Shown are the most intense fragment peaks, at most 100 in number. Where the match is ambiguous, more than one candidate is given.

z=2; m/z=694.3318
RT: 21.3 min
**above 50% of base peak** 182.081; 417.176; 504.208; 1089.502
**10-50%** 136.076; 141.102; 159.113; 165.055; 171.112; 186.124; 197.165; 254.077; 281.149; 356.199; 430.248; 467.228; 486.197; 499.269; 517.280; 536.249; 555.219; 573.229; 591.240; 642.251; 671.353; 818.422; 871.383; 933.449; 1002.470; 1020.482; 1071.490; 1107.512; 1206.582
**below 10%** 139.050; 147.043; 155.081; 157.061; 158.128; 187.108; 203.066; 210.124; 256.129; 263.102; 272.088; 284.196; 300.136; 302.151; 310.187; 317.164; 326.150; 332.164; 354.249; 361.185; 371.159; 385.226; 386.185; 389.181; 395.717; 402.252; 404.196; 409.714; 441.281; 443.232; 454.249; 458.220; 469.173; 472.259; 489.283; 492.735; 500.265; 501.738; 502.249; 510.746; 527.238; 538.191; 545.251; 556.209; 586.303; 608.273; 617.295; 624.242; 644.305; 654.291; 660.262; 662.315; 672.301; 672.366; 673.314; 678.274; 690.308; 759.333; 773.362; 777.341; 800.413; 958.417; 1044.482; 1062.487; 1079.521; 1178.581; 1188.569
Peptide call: (cam)-KMLSPGFDSSVY
Probability: 0.45
Runners-up: K(cam)MLSPGFDSSVY, probability 0.40
Protein: ADAMTS-like protein 2 (Adamtsl2, Q7TSK7)
Taxon: Mus musculus
Neutral mass: 1386.649 Da
Explained peaks under the best match: 1089.502 is b10-H2O, 182.081 is y1, 417.176 is int(PGFD), 504.208 is int(PGFDS), 517.280 is b4, 430.248 is b3, 1107.512 is b10, 671.353 is b6, 818.422 is b7, 136.076 is imm. Y, 933.449 is b8, 281.149 is y2, 871.383 is y8, 1071.490 is y10, 186.124 is b1, 467.228 is b8 2+, 591.240 is int(PGFDSS), 1002.470 is b9-H2O, 499.269 is b4-H2O, 1206.582 is b11, 1020.482 is b9, 159.113 is int(SV-CO), 317.164 is b2, 501.738 is b9-H2O 2+, 302.151 is int(PGF), 458.220 is b8-H2O 2+, 409.714 is b7 2+, 187.108 is int(SV), 1188.569 is b11-H2O, 958.417 is y9, 263.102 is int(FD), 545.251 is b10-H2O 2+, 510.746 is b9 2+, 389.181 is int(SPGF), 332.164 is int(MLS), 1178.581 is a11, 800.413 is b7-H2O, 300.136 is b2-NH3, 489.283 is a4, 1079.521 is a10, 203.066 is int(DS), 158.128 is a1, 402.252 is a3, 155.081 is int(PG)

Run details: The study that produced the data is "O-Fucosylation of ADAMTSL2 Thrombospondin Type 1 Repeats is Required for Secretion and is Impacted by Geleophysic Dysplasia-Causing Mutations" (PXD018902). This one is from Mus musculus. The sample: strain: HEK293T (expression host); material: purified recombinant ADAMTSL2-Myc-6xHis protein. Protease for the digest: chymotrypsin. Acquisition details: instrument Q Exactive, fragmentation HCD.